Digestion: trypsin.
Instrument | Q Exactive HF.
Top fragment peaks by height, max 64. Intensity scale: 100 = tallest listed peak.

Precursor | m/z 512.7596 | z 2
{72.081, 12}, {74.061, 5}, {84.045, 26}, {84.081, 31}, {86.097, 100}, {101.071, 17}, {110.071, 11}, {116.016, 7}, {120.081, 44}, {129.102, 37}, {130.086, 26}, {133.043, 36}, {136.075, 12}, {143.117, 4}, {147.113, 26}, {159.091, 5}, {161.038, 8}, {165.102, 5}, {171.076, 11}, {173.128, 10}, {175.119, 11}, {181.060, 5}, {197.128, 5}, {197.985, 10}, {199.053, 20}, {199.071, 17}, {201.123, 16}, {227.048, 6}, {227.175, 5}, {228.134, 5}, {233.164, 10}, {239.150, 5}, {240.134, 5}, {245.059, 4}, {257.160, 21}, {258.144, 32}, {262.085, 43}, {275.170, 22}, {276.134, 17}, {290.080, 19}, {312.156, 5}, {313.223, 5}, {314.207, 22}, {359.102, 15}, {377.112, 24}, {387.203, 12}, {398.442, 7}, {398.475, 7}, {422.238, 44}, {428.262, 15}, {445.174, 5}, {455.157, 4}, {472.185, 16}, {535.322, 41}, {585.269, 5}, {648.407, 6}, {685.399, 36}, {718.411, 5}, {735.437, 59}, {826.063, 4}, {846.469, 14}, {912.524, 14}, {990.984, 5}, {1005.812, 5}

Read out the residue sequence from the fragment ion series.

The neutral mass of the precursor (m/z 512.7596, 2+) is 1023.505 Da.

y-ion series, C-terminus onward, starting at 19.018 (water plus a proton):
y1 147.113: +128.095 = K
y2 275.170: +128.057 = Q
y3 422.238: +147.068 = F
y4 535.322: +113.084 = L/I
y5 648.407: +113.085 = L/I
y6 735.437: +87.030 = S
From the final y ion to the full peptide (MH+): 289.07 = perhaps C(+57.02) + E (order unknown)

The b series goes from the N-terminus, and its starting value is a proton (1.007):
b2 290.080: +289.073 = perhaps C(+57.02) + E (order unknown)
b3 377.112: +87.032 = S

Together the steps give [gap 289.073]SLLFQK, with each open stretch written as its mass. L = Leu or Ile.

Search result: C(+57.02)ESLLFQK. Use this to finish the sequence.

Gap 289.073 -> C(+57.02)E (289.073)
The whole peptide comes to 1023.506 Da, against 1023.505 measured.

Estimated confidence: 0.99
Peak annotations: 84.05: Imm-E-H2O | 84.08: Imm-K-NH3 | 86.10: Imm-L/I | 101.07: Imm-Q | 120.08: Imm-F | 129.10: y1-H2O | 130.09: y1-NH3 | 133.04: a1 | 147.11: y1 | 173.13: int SL-CO | 201.12: int SL | 227.18: int LL | 257.16: y2-H2O | 258.14: y2-NH3 | 262.09: a2 | 275.17: y2 | 276.13: int FQ | 290.08: b2 | 314.21: int SLL | 359.10: b3-H2O | 377.11: b3 | 422.24: y3 | 472.19: b4-H2O | 535.32: y4 | 585.27: b5-H2O | 648.41: y5 | 718.41: y6-NH3 | 735.44: y6 | 846.47: y7-H2O